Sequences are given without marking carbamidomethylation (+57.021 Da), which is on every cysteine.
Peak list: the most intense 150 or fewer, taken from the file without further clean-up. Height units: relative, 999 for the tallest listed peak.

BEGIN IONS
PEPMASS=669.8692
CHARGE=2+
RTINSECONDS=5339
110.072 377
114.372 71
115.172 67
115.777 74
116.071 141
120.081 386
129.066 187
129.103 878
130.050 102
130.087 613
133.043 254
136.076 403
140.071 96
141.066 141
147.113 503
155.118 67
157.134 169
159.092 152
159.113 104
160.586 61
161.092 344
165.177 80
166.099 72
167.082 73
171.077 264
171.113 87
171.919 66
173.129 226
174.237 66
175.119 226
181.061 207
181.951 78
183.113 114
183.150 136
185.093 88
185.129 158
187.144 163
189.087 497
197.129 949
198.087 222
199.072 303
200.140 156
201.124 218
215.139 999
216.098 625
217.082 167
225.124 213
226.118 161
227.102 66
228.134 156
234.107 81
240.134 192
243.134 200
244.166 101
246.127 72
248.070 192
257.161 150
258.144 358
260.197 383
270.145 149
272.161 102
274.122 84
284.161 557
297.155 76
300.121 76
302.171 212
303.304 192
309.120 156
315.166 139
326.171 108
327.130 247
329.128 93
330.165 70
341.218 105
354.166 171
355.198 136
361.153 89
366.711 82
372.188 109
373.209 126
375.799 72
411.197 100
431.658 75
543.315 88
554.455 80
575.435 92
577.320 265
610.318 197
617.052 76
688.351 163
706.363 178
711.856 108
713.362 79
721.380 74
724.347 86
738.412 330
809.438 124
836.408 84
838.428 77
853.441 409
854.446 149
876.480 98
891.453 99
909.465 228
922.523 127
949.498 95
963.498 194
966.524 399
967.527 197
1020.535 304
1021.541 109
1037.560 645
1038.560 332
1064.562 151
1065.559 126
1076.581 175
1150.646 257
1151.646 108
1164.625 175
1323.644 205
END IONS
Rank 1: TSIAIDTIINQK plus a sodium ion in place of a proton (+21.982 Da), site not determined, highly likely, 90%
Protein match: ATP synthase F(1) complex subunit alpha, mitochondrial (Atp5f1a, Q03265)
Protein's organism: Mus musculus
Fragment ions: 129.103: y1-18; 130.087: y1-17; 147.113: y1; 161.092: a2; 171.077: b2-18; 189.087: b2; 257.161: y2-18; 258.144: y2-17; 272.161: internal-SIA; 284.161: b3-18; 302.171: b3; 341.218: internal-IIN; 355.198: b4-18; 372.188: y3-17; 373.209: b4; 724.347: b7; 836.408: y7-17; 853.441: y7; 854.446: y7 iso1; 949.498: y8-17; 966.524: y8; 967.527: y8 iso1; 1020.535: y9-17; 1021.541: y9-17 iso1; 1037.560: y9; 1038.560: y9 iso1; 1064.562: b10; 1065.559: b10 iso1; 1150.646: y10; 1151.646: y10 iso1

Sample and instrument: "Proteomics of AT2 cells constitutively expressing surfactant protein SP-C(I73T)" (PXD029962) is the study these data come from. The sample comes from Mus musculus. Sample details: strain: C57BL/6J; material: isolated lung alveolar type 2 cells; genotype: wild type (WT/CreERT). Digestion of the proteins employed trypsin. Acquired on Q Exactive HF with HCD.